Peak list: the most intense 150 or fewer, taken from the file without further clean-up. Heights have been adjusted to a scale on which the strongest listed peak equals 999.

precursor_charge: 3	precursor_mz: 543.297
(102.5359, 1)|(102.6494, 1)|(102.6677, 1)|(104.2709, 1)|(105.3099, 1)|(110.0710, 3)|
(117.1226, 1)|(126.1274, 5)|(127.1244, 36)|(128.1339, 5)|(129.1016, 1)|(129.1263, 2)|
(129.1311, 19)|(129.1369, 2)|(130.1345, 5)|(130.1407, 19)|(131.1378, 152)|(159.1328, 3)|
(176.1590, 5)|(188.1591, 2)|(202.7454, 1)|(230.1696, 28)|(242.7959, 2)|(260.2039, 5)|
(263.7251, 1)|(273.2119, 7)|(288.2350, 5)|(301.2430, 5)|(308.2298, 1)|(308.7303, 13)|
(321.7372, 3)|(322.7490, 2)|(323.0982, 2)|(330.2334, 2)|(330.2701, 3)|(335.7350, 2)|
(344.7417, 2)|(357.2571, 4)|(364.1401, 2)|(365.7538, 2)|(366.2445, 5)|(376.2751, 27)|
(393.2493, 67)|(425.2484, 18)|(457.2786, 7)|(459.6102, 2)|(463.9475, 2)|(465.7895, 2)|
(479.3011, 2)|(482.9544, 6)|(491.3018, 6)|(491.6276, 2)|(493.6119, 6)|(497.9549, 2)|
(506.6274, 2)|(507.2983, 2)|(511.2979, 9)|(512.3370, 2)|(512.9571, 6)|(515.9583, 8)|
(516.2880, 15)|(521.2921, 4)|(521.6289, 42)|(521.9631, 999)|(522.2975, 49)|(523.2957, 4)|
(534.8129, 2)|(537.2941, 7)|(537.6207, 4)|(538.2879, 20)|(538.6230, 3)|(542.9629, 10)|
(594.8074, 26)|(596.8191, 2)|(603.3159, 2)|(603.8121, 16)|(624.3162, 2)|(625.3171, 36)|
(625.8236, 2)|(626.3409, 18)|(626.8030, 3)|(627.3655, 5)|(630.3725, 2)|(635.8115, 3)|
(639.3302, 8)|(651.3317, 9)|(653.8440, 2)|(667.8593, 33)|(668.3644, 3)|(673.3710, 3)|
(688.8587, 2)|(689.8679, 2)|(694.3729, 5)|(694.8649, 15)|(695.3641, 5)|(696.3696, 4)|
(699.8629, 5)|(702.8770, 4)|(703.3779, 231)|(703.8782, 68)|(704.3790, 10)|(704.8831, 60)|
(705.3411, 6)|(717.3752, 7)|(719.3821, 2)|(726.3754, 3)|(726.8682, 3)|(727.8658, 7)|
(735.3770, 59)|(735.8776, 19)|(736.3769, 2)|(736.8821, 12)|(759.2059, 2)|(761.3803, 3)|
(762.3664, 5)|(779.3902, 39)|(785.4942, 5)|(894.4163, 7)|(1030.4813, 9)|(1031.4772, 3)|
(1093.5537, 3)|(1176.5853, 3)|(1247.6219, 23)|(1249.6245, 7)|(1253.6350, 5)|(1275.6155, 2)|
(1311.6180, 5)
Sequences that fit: {"(tmt)-M(ox)K(tmt)DQC(cam)DK(tmt)": "90%"}
PTMs: a TMT 6/10/11-plex tag on the N-terminus, oxidation on M1, a TMT 6/10/11-plex tag on K2, carbamidomethylation on C5 and a TMT 6/10/11-plex tag on K7
Calculated monoisotopic mass: 1626.8678 Da
Share of listed intensity explained: 58%
Backbone bonds with an ion: 6 of 6
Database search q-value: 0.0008
Measured neutral mass: 1626.869 Da
Labelled peaks: reporter ion (126.1274); reporter ion (127.1244); reporter ion (128.1339); reporter ion (129.1263); reporter ion (129.1311); reporter ion (129.1369); reporter ion (130.1345); reporter ion (130.1407); reporter ion (131.1378); whole tag (230.1696); y1 (376.2751); b3^2 (425.2484); y2 (491.3018); precursor-CH4SO^3 (521.9631); precursor-CH4SO^3 M+1 (522.2975); precursor-H2O^3 (537.2941); precursor-NH3^3 (537.6207); y6^2 (626.3409); b6^2 (626.8030); y3 (651.3317); y4-H2O (761.3803); y4-NH3 (762.3664); y4 (779.3902); b3-CH4SO (785.4942); y5 (894.4163)

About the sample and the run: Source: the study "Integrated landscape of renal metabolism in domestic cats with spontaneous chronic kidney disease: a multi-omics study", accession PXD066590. Source organism: Felis catus. Conditions of this sample: material: kidney medulla. Enzymatic digestion was performed using trypsin. Instrument of acquisition: Orbitrap Fusion Lumos.